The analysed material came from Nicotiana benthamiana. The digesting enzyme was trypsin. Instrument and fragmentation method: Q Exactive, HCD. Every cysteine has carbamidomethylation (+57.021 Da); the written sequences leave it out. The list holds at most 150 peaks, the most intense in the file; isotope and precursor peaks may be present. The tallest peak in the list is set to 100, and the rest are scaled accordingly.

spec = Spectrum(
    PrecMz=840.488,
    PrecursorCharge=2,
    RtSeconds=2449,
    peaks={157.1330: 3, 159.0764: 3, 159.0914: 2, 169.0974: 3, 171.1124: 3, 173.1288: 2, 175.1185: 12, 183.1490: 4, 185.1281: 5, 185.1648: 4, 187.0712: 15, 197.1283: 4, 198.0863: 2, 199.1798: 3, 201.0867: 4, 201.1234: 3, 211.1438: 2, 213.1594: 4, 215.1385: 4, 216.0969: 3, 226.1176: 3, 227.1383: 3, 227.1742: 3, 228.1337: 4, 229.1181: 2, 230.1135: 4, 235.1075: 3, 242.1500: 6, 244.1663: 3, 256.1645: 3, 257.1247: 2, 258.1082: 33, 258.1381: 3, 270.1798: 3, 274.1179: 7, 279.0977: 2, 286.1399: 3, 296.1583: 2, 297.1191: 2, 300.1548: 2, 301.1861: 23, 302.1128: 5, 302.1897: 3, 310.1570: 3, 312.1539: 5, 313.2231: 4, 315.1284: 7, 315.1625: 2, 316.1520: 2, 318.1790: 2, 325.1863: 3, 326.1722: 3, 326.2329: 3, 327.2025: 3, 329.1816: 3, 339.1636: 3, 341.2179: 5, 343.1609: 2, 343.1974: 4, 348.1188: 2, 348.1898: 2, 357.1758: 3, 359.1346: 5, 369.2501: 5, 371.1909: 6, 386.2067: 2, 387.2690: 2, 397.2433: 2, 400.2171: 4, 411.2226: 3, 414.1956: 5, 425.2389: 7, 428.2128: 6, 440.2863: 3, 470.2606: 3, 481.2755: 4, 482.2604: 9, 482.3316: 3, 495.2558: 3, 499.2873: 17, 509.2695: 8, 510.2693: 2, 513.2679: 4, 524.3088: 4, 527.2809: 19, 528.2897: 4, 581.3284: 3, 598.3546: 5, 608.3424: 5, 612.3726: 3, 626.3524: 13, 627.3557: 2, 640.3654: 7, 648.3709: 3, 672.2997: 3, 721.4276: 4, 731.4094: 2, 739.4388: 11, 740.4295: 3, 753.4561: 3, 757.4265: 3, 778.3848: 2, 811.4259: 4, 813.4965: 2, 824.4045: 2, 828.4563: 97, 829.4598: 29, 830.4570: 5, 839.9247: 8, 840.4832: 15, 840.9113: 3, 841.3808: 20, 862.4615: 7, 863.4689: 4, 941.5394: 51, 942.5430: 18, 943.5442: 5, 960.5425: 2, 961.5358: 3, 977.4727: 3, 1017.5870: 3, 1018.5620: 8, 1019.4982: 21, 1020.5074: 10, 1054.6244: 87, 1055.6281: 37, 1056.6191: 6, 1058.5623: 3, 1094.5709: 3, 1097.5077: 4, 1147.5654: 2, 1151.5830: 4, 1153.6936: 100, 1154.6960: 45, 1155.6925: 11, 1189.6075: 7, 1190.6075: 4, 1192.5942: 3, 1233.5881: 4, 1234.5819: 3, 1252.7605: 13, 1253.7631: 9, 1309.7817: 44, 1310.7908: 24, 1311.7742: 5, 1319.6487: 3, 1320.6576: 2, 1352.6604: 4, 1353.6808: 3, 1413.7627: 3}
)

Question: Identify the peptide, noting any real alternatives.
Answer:
1. GEALGVVIIPLNTVER	high

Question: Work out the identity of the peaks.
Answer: y10+ = 1153.6936; y7+ = 828.4563; y9+ = 1054.6244; y8+ = 941.5394; y10+ isotope = 1154.6960; y12+ = 1309.7817; y9+ isotope = 1055.6281; b3+ = 258.1082; y7+ isotope = 829.4598; y12+ isotope = 1310.7908; b6+ = 527.2809; y8+ isotope = 942.5430; a6+ = 499.2873; precursor++ = 840.4832; b2+ = 187.0712; b7+ = 626.3524; y11+ = 1252.7605; y1+ = 175.1185; y10+ 2nd isotope = 1155.6925; b8+ = 739.4388; y11+ isotope = 1253.7631; b6-H2O+ = 509.2695; b4+ = 371.1909; ALG internal = 242.1500; b5+ = 428.2128; y7+ 2nd isotope = 830.4570; y8+ 2nd isotope = 943.5442; AL internal = 185.1281; a7+ = 598.3546; LGVV internal = 369.2501; ALGV internal = 341.2179; b7-H2O+ = 608.3424; a4+ = 343.1974; a5+ = 400.2171; EA internal = 201.0867; VI internal = 213.1594; a3+ = 230.1135; IP-CO internal = 183.1490; y7-NH3+ = 811.4259; LN internal = 228.1337; VI-CO internal = 185.1648; b8-H2O+ = 721.4276; GVV internal = 256.1645; NT internal = 216.0969; PLN internal = 325.1863; TV internal = 201.1234; II-CO internal = 199.1798; AL-CO internal = 157.1330; II internal = 227.1742; LG internal = 171.1124; a2+ = 159.0764; LGV internal = 270.1798; LNT internal = 329.1816; TV-CO internal = 173.1288; b7+ isotope = 627.3557; NT-H2O internal = 198.0863; y6+ = 731.4094; VE internal = 229.1181; IP internal = 211.1438; y3-NH3+ = 386.2067; b6-H2O+ isotope = 510.2693

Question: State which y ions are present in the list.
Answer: y1, y6, y7, y8, y9, y10, y11 and y12.

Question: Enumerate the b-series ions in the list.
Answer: b2, b3, b4, b5, b6, b7 and b8.